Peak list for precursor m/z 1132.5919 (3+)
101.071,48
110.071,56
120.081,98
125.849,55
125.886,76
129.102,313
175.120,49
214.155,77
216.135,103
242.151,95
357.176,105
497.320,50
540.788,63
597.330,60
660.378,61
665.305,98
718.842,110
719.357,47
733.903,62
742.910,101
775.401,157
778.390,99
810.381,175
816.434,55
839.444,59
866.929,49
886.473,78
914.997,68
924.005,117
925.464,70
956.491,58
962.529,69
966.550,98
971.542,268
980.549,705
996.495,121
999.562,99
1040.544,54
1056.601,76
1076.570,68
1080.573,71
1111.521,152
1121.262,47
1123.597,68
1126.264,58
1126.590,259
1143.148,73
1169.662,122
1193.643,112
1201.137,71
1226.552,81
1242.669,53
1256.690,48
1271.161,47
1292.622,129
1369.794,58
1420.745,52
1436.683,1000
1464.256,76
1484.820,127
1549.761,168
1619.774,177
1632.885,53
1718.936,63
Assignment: QLVRYPELGISLDFSKLPLDDAFLSSMQGR
Confidence: confident, 98%
Formula: C153H243N39O46S
Matched intensity: 69%
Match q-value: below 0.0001
From protein: Glucose-6-phosphate isomerase (pgi, B2UNS2)
Location: 10-39
Precursor neutral mass: 3394.754 Da
Peak assignments:
mz,ion
101.071,a1
120.081,immonium F
175.120,y1
214.155,a2
216.135,internal SK
242.151,b2
497.320,b4
660.378,b5
665.305,y6
718.842,y13^2+
733.903,b13-H2O^2+
742.910,b13^2+
775.401,y14^2+
778.390,y7
816.434,b14^2+
839.444,y15^2+
886.473,b7
914.997,b16-H2O^2+
924.005,b16^2+
925.464,y8
956.491,y17^2+
971.542,b17-H2O^2+
980.549,b17^2+
996.495,y9
999.562,b8
1056.601,b9
1111.521,y10
1126.590,precursor-H2O^3+
1143.148,b20^2+
1169.662,b10
1226.552,y11
1256.690,b11
1369.794,b12
1436.683,y13
1484.820,b13
1549.761,y14
1718.936,b15

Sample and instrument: The sample was taken from Akkermansia muciniphila ATCC BAA-835. Conditions of this sample: strain: MucT (ATCC BAA-835); material: cells; medium: basal medium; treatment: vehicle control; time: 21 h. Protease: trypsin. Measured on Orbitrap Exploris 480 (HCD).